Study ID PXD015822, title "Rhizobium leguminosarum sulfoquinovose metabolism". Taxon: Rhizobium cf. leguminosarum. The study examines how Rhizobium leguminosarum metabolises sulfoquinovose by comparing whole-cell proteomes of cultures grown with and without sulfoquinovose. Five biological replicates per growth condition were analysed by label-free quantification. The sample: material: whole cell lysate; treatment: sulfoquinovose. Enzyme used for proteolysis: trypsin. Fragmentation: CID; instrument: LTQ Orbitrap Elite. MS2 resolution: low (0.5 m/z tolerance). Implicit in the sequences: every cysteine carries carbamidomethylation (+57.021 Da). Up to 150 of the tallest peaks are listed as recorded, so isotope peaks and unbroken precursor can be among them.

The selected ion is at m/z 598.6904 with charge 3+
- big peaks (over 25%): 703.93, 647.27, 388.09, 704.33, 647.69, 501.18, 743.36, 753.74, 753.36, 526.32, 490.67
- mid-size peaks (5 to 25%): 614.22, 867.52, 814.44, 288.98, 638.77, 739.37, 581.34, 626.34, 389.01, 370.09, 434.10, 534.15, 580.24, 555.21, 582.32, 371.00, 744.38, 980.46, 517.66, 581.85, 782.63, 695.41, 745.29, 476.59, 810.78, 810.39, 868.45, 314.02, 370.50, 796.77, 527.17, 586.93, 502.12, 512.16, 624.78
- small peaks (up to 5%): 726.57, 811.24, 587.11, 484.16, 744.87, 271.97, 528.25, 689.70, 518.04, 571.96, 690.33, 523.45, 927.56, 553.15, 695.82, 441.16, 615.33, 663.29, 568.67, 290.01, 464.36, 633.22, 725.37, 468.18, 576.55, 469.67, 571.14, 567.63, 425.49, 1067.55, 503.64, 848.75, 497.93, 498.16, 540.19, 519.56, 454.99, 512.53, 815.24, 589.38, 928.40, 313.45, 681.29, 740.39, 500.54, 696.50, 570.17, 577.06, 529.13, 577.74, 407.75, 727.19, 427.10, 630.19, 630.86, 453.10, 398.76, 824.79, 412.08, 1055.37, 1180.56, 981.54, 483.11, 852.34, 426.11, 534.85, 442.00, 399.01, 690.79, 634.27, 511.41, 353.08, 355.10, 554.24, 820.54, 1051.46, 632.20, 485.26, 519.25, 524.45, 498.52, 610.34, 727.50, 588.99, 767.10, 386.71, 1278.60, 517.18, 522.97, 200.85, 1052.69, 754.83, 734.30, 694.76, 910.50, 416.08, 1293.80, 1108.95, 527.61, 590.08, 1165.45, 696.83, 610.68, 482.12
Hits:
* KGAALNAIQIAELLVNR | 99%
Chemical formula: C79H140N24O23; Theoretical neutral mass: 1793.0523 Da; Intensity explained: 53%; Bond coverage: 11 of 16; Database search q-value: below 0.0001; Residues the ladder does not order: K1-L5, N16-R17
Annotated peaks: 288.98: y2; 370.09: b8(2+) or y3-18; 388.09: y3; 389.01: y3 iso1; 434.10: b9(2+); 441.16: b5; 490.67: b10(2+); 501.18: y4; 502.12: y4 iso1; 526.32: b11(2+); 555.21: b6; 614.22: y5; 615.33: y5 iso1; 626.34: b7; 638.77: b13-17(2+) or b13-18(2+); 647.27: b13(2+); 703.93: b14(2+); 739.37: b8; 740.39: b8 iso1; 743.36: y6; 744.38: y6 iso1; 753.74: b15(2+); 814.44: y7; 867.52: b9; 868.45: b9 iso1; 927.56: y8; 928.40: y8 iso1; 980.46: b10; 981.54: b10 iso1; 1051.46: b11; 1180.56: b12; 1293.80: b13